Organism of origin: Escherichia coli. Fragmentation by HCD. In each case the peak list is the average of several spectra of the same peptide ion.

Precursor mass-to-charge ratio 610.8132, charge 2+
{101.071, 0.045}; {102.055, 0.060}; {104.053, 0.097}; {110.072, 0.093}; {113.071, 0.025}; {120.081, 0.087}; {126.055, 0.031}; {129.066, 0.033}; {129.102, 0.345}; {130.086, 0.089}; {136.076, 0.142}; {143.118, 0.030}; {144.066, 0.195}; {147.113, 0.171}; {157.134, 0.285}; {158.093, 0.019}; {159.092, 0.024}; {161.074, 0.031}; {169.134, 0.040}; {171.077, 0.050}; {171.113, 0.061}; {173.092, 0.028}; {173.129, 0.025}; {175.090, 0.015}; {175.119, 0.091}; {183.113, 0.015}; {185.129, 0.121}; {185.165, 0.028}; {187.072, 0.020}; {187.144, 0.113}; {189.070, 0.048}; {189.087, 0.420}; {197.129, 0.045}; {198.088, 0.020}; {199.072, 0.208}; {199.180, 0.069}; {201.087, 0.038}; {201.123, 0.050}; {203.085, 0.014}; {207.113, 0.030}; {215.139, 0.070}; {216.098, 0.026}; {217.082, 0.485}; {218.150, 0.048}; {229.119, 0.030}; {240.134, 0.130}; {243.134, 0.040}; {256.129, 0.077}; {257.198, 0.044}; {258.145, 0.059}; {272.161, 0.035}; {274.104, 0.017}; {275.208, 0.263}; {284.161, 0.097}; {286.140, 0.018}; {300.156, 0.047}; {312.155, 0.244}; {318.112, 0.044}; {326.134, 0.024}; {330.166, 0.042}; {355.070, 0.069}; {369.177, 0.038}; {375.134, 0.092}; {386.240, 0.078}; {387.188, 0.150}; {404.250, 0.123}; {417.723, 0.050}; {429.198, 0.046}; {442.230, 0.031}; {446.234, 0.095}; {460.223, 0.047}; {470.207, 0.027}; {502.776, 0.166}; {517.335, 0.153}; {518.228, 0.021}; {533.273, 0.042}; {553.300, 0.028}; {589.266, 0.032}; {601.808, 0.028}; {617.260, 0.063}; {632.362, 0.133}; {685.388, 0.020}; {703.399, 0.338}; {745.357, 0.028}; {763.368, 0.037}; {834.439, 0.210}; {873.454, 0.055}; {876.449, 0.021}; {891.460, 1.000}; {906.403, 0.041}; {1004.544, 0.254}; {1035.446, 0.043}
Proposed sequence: DTLGMADIEKK (near certain)
PTMs: none
Explained intensity: 74%
Protein: Dihydrolipoyllysine-residue succinyltransferase component of 2-oxoglutarate dehydrogenase complex (sucB, P0AFG6)
Position in protein: 288-298
Order taken from the database: none
Fragment ions:
- 891.460: y8
- 217.082: b2
- 189.087: a2
- 129.102: y1-18
- 703.399: y6
- 275.208: y2
- 1004.544: y9
- 312.155: b3-18
- 834.439: y7
- 199.072: b2-18
- 147.113: y1
- 502.776: y9^2
- 517.335: y4
- 387.188: b4
- 632.362: y5
- 240.134: int. EK-18
- 404.250: y3
- 187.144: int. TL-28
- 104.053: imm(M)
- 446.234: y8^2
- 375.134: int. GMAD
- 130.086: y1-17
- 386.240: y3-18
- 215.139: int. TL
- 171.113: int. LG
- 102.055: imm(E)
- 258.145: int. EK
- 873.454: y8-18
- 201.123: int. DI-28
- 417.723: y7^2
- 189.070: int. GM
- 300.156: int. ADI
- 429.198: int. ADIE
- 197.129: int. TL-18
- 257.198: y2-18
- 318.112: int. MAD
- 330.166: b3
- 243.134: int. IE
- 369.177: b4-18
- 272.161: int. TLG
- 589.266: b6
- 161.074: int. GM-28
- 143.118: int. LG-28
- 229.119: int. DI
- 553.300: y10^2
- 601.808: precursor-18^2
- 518.228: b5
- 187.072: int. AD
- 685.388: y6-18
- 175.090: int. MA-28
- 203.085: int. MA